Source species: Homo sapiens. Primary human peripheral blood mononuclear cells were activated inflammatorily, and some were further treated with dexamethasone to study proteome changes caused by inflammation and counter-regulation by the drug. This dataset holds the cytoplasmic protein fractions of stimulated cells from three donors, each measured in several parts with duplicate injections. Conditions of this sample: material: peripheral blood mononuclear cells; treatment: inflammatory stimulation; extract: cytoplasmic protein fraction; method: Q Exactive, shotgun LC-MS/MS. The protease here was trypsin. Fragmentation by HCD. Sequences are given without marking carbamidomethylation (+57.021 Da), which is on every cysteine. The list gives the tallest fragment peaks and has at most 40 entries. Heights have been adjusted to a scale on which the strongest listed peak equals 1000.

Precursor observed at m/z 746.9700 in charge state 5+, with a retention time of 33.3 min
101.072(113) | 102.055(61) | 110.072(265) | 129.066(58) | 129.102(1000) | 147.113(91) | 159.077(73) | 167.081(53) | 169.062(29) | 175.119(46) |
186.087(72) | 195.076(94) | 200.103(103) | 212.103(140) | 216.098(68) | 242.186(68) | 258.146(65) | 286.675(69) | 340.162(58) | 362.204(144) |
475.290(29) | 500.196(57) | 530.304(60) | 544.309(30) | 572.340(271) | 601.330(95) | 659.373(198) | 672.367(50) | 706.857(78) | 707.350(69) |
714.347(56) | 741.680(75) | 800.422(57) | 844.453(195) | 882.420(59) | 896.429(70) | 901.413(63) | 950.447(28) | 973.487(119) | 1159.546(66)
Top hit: LKAQQN[Deamidated]TDKDAAAHLQTSHKPSAEDAEGQSPLSQK
Conf.: very weak, 30%
Lower-ranked matches: LKAQQ[Deamidated]NTDKDAAAHLQTSHKPSAEDAEGQSPLSQK (very weak, 20%); LKAQ[Deamidated]QNTDKDAAAHLQTSHKPSAEDAEGQSPLSQK (very weak, 20%); LKAQQNTDKDAAAHLQ[Deamidated]TSHKPSAEDAEGQSPLSQK (very weak, 15%)
These differ only in where the modification sits.
Neutral mass: 3729.814 Da
Assignments, assuming the first:
101.072(113) "imm Q" | 102.055(61) "imm E" | 110.072(265) "imm H" | 129.066(58) "unassigned" | 129.102(1000) "y1-H2O+" | 147.113(91) "y1+" | 159.077(73) "unassigned" | 167.081(53) "unassigned" | 169.062(29) "unassigned" | 175.119(46) "unassigned" |
186.087(72) "unassigned" | 195.076(94) "unassigned" | 200.103(103) "unassigned" | 212.103(140) "unassigned" | 216.098(68) "unassigned" | 242.186(68) "b2+" | 258.146(65) "y2-NH3+" | 286.675(69) "y5++" | 340.162(58) "unassigned" | 362.204(144) "y3+" |
475.290(29) "y4+" | 500.196(57) "internal PSAED" | 530.304(60) "unassigned" | 544.309(30) "unassigned" | 572.340(271) "y5+" | 601.330(95) "unassigned" | 659.373(198) "y6+" | 672.367(50) "unassigned" | 706.857(78) "unassigned" | 707.350(69) "unassigned" |
714.347(56) "unassigned" | 741.680(75) "unassigned" | 800.422(57) "unassigned" | 844.453(195) "y8+" | 882.420(59) "b8-H2O+" | 896.429(70) "b25+++" | 901.413(63) "unassigned" | 950.447(28) "unassigned" | 973.487(119) "y9+" | 1159.546(66) "y11+"